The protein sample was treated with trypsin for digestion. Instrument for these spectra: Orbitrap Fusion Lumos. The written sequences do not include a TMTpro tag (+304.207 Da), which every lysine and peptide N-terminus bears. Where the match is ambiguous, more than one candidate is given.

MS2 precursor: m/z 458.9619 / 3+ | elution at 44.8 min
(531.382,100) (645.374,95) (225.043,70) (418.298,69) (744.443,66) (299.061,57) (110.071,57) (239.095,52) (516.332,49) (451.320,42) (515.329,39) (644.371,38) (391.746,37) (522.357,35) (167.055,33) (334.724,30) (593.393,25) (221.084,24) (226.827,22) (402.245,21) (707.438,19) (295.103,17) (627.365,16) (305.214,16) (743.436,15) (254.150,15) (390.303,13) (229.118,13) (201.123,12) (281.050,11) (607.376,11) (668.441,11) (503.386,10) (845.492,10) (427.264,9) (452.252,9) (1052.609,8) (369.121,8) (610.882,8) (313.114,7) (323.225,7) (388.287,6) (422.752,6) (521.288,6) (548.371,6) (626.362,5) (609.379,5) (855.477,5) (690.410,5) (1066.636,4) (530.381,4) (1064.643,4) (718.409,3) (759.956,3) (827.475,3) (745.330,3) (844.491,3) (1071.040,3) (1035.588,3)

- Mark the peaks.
  y1 451.320
y2 522.357
y3 593.393
y4 707.438
y5 844.491
y5(2+) 422.752
b1 418.298
b2 531.382
b3 668.441
b3(2+) 334.724
b4(2+) 391.746
b5(2+) 427.264
y4-NH3 690.410
y5-NH3 827.475
a1 390.303
a2 503.386
imm H 110.071
whole tag 305.214

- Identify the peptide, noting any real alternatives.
  1. LIHNAAK (confidence 99%)

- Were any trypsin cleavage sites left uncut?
  No missed sites.